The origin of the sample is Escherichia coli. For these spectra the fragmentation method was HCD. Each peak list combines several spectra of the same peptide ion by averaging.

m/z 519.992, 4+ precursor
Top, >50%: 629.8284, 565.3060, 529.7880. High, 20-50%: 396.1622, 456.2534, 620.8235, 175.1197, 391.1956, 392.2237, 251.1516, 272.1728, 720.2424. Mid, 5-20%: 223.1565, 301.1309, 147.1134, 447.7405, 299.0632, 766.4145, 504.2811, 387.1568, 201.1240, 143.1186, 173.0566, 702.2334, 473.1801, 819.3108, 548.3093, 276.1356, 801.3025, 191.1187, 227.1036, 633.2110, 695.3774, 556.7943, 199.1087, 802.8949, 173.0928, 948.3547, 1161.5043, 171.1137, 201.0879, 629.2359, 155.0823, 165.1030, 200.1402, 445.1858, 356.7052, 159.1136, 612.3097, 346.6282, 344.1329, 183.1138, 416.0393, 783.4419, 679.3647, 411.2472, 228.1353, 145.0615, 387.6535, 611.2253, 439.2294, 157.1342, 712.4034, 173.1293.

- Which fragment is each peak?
  629.8284 -> y10++, 565.3060 -> y9++, 529.7880 -> y8++, 456.2534 -> y7++, 620.8235 -> y10-H2O++, 175.1197 -> y1, 392.2237 -> y6++, 272.1728 -> y2, 720.2424 -> b6, 301.1309 -> internal-YH, 447.7405 -> y7-NH3++, 766.4145 -> y6-NH3, 173.0566 -> b2, 702.2334 -> b6-H2O, 473.1801 -> b4, 819.3108 -> b7, 548.3093 -> y4-NH3, 276.1356 -> internal-FQ, 801.3025 -> b7-H2O, 633.2110 -> b5, 695.3774 -> y5-NH3, 556.7943 -> y9-NH3++, 802.8949 -> y13++, 173.0928 -> internal-EA-CO, 948.3547 -> b8, 201.0879 -> internal-EA, 445.1858 -> a4, 356.7052 -> y5++, 783.4419 -> y6, 679.3647 -> y11++, 411.2472 -> y3-NH3, 145.0615 -> a2, 712.4034 -> y5

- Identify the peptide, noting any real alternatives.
  GDYHC[+57.0215]SVEAFQAFHRPR (prob. 99%)

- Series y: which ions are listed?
  y1, y2, y5, y6, y7, y8, y9, y10, y11 and y13.

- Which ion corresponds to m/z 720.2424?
  You are looking at b6 at m/z 720.2424, which corresponds to the first 6 residues (GDYHCS), charge 1+.

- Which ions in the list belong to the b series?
  b2, b4, b5, b6, b7 and b8.